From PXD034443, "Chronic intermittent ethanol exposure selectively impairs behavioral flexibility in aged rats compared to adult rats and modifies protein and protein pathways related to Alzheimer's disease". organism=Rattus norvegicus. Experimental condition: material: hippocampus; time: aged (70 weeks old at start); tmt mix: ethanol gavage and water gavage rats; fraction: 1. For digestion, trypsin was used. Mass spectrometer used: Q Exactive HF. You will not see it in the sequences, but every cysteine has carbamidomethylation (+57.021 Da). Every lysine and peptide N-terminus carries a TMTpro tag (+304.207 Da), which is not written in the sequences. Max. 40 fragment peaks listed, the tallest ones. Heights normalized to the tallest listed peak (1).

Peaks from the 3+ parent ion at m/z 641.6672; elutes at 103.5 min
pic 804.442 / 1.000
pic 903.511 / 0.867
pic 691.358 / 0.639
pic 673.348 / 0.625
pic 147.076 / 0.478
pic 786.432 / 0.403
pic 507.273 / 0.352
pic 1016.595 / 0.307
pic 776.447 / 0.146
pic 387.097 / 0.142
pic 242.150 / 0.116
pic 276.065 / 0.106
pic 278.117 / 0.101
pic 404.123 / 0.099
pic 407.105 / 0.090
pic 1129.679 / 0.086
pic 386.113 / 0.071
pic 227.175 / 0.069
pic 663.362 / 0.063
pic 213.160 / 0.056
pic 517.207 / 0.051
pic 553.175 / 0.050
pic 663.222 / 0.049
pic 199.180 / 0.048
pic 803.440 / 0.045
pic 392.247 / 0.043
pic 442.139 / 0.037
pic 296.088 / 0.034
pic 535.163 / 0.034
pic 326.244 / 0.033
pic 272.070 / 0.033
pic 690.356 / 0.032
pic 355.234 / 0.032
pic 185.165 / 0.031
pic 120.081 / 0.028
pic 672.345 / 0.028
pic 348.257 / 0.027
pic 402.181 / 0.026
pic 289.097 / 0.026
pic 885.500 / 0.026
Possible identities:
1. SDPSIVLLLQCDMQ (0.99)
Modified residues: only the fixed ones
Elemental formula: C76[13C]7H140N18[15N]2O27S2
Precursor error: -0.8 ppm
Intensity explained: 93%
Bond coverage: 10 of 13
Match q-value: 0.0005
Protein match: Hippocalcin-like protein 4 (Hpcal4, P35332)
Protein positions: 177-190
Precursor neutral mass: 1921.980 Da
Residues whose order the peaks leave open: P3-S4, L9-Q10, C11-D12
Interpreted peaks: 147.076 (y1), 278.117 (y2), 553.175 (y4), 392.247 (b1), 507.273 (b2), 691.358 (b4), 804.442 (b5), 903.511 (b6), 1016.595 (b7), 1129.679 (b8), 535.163 (y4-H2O), 663.222 (y5-H2O), 673.348 (b4-H2O), 786.432 (b5-H2O), 885.500 (b6-H2O), 663.362 (a4), 776.447 (a5), 185.165 (internal-IV-CO), 199.180 (internal-LL-CO), 213.160 (internal-IV), 227.175 (internal-LL), 242.150 (internal-LQ), 276.065 (internal-CD), 289.097 (internal-QC), 326.244 (internal-IVL), 355.234 (internal-LLQ), 402.181 (internal-LQC), 404.123 (internal-QCD), 407.105 (internal-CDM), 517.207 (internal-LQCD)